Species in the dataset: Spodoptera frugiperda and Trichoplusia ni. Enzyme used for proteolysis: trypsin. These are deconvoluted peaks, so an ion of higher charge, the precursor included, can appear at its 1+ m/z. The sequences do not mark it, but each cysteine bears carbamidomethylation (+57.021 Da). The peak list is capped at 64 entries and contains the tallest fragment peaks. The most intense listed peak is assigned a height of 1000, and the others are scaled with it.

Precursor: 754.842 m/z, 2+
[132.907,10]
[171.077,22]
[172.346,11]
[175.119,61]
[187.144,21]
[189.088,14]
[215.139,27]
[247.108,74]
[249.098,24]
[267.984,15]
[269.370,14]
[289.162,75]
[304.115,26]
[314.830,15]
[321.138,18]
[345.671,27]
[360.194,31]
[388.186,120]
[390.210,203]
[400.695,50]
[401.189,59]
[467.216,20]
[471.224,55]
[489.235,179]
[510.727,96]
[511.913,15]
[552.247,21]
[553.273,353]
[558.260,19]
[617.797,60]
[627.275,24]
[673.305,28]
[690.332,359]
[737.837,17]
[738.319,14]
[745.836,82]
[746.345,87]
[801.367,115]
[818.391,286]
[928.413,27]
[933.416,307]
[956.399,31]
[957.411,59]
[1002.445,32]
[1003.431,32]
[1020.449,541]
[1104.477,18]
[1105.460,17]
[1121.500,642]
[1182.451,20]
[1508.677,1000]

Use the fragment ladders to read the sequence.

Taking the precursor at m/z 754.842 with its charge of 2+, we get a neutral mass of 1507.669 Da.

We read the y series from the C-terminus, starting from water plus a proton (19.018):
y1 175.119: +156.101 = R
y2 289.162: +114.043 = N
y3 390.210: +101.048 = T
y4 553.273: +163.063 = Y
y5 690.332: +137.059 = H
y6 818.391: +128.059 = Q
y7 933.416: +115.025 = D
y8 1020.449: +87.033 = S
y9 1121.500: +101.051 = T
Gap between the last y ion and the whole peptide (MH+): 387.18 = a gap that this step does not resolve

b series read N-terminus first; origin at a proton (1.007):
b? 388.186: +387.179 = a gap that this step does not resolve
b? 489.235: +101.049 = T

So far the sequence reads <387.179>TSDQHYTNR, with masses in place of the unread parts.

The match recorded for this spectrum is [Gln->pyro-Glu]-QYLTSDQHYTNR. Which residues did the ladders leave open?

- [Gln->pyro-Glu]-QYL: calculated 387.179, observed 387.179
Calculated mass 1507.669 Da; observed 1507.669 Da.

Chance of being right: 0.99
Explained peaks: 1508.677 [parent] | 1121.500 [y9] | 1020.449 [y8] | 690.332 [y5] | 553.273 [y4] | 933.416 [y7] | 818.391 [y6] | 390.210 [y3] | 489.235 [b4] | 388.186 [b3] | 801.367 [y6-NH3] | 510.727 [y8^2+] | 745.836 [parent-H2O^2+] | 289.162 [y2] | 247.108 [a2] | 175.119 [y1] | 617.797 [y10^2+] | 401.189 [y6-NH3^2+] | 471.224 [b4-H2O] | 400.695 [y6-H2O^2+] | 1003.431 [y8-NH3] | 1002.445 [y8-H2O] | 360.194 [a3] | 673.305 [y5-NH3] | 215.139 [internal LT] | 304.115 [internal TSD] | 171.077 [internal TS-H2O] | 552.247 [y9-H2O^2+] | 187.144 [internal LT-CO] | 467.216 [y7^2+] | 558.260 [b5-H2O] | 1104.477 [y9-NH3] | 189.088 [internal TS]